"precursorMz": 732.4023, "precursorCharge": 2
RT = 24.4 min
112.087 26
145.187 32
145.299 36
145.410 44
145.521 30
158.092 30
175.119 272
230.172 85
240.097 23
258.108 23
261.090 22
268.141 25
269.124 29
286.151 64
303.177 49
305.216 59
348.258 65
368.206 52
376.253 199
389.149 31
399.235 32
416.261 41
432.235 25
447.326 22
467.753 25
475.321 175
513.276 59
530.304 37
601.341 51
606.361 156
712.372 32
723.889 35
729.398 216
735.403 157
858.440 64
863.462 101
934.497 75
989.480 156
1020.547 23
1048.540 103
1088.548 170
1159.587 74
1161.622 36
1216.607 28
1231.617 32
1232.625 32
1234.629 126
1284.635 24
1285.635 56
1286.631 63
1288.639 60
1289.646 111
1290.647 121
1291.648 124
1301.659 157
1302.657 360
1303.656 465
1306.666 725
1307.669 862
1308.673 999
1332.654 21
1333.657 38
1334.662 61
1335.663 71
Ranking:
1. (tmtpro)-AVMEQANLQR: 99%
Elemental formula: C55[13C]7H107N17[15N]2O19S; Theoretical neutral mass: 1462.7887 Da; Precursor mass error: +0.9 ppm; Share of listed intensity explained: 33%; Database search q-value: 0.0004; Protein match: Heat shock 70 kDa protein 4L (HSPA4L, O95757); Protein's organism: Homo sapiens; Neutral mass: 1462.790 Da
Marked peaks:
| m/z | ion |
|---|---|
| 175.12 | y(1) |
| 303.18 | y(2) |
| 416.26 | y(3) |
| 530.30 | y(4) |
| 601.34 | y(5) |
| 729.40 | y(6) |
| 858.44 | y(7) |
| 989.48 | y(8) |
| 1088.55 | y(9) |
| 376.25 | b(1) |
| 475.32 | b(2) |
| 606.36 | b(3) |
| 735.40 | b(4) |
| 863.46 | b(5) |
| 934.50 | b(6) |
| 1048.54 | b(7) |
| 1161.62 | b(8) |
| 158.09 | y(1)-NH3 |
| 286.15 | y(2)-NH3 |
| 399.24 | y(3)-NH3 |
| 513.28 | y(4)-NH3 |
| 712.37 | y(6)-NH3 |
| 348.26 | a(1) |
| 447.33 | a(2) |
| 1020.55 | a(7) |
| 723.89 | parent-NH3^2 |
| 389.15 | internal-MEQ |
| 112.09 | immonium R-NH3 |
| 305.22 | intact tag |

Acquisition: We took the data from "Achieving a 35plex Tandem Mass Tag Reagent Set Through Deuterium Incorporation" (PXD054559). Sample species: Homo sapiens. Proteins were cut into peptides with trypsin. MS/MS fragmentation: HCD.